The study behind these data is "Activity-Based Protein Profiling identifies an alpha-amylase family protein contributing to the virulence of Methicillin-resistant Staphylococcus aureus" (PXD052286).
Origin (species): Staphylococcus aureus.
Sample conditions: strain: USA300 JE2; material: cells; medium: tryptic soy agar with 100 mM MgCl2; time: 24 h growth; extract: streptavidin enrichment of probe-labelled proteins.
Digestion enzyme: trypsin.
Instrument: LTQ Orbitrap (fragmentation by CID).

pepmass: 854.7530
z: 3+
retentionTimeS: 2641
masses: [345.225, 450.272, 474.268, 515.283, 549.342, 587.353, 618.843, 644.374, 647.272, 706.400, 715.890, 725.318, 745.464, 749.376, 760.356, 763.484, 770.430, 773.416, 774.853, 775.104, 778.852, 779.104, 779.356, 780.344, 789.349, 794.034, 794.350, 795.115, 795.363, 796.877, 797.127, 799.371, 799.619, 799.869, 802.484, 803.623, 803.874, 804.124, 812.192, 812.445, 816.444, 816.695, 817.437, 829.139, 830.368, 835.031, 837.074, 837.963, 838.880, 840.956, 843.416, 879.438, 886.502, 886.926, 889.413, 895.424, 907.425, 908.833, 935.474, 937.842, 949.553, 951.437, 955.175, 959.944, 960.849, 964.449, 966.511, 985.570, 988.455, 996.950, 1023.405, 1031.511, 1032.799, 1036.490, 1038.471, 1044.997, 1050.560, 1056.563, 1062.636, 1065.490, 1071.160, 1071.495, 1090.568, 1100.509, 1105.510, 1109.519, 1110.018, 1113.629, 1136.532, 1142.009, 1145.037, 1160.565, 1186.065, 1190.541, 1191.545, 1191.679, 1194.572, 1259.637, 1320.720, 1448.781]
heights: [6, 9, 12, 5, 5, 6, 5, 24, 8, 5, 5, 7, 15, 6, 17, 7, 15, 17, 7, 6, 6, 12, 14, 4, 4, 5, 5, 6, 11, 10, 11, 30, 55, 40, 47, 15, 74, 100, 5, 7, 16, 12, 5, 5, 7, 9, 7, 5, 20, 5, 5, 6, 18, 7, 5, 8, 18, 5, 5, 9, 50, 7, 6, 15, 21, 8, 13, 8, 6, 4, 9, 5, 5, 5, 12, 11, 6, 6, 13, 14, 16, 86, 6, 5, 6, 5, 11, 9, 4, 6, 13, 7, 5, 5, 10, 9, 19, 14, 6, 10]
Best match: SDVNNTDNYGAGQIQVLEGLEAVR
Est. probability: 90%
Next best: nothing close
PTMs: none | Chemical formula: C107H172N32O41 | Explained intensity: 10% | Bonds covered: 10 of 23 | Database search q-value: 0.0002 | Precursor neutral mass: 2561.237 Da
Fragment assignments:
644.374	y6
886.502	y8
773.416	y7
770.430	y15^2
474.268	y4
1113.629	y10
1023.405	b9
985.570	y9
345.225	y3
587.353	y5
706.400	y13^2